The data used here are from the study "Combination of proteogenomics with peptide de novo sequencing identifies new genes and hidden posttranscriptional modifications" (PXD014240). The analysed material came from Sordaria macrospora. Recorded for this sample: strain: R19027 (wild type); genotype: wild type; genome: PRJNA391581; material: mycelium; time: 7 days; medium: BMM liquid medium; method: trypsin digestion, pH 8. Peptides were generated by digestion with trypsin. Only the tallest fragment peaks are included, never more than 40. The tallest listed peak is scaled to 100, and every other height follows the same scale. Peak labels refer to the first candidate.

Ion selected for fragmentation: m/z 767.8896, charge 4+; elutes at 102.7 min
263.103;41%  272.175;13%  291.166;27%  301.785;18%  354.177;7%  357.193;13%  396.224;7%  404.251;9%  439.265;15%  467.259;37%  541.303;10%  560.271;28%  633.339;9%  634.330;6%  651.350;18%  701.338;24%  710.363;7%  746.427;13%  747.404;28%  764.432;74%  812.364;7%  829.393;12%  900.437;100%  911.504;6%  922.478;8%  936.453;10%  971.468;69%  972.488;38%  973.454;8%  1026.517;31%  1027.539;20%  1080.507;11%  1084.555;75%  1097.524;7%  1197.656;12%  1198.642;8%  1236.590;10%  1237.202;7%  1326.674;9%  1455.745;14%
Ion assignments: 291.166 [y3], 404.251 [y4], 541.303 [y5], 701.338 [y6], 829.393 [y7], 900.437 [y8], 971.468 [y9], 1084.555 [y10], 1197.656 [y11], 354.177 [b4], 467.259 [b5], 651.350 [b7], 764.432 [b8], 911.504 [b9], 1026.517 [b10], 812.364 [y7-NH3], 633.339 [b7-H2O], 634.330 [b7-NH3], 746.427 [b8-H2O], 747.404 [b8-NH3], 439.265 [a5], 263.103 [int FN[+0.9840]], 396.224 [int PANL], 560.271 [int PSIFN[+0.9840]]
Suggested sequence: APANLPSIFN[+0.9840]ATSTDIEQLLAAQC[+57.0215]HIGSK, probability 50%; else APANLPSIFNATSTDIEQ[+0.9840]LLAAQC[+57.0215]HIGSK, probability 45%
Organism: Sordaria macrospora
Precursor neutral mass: 3067.529 Da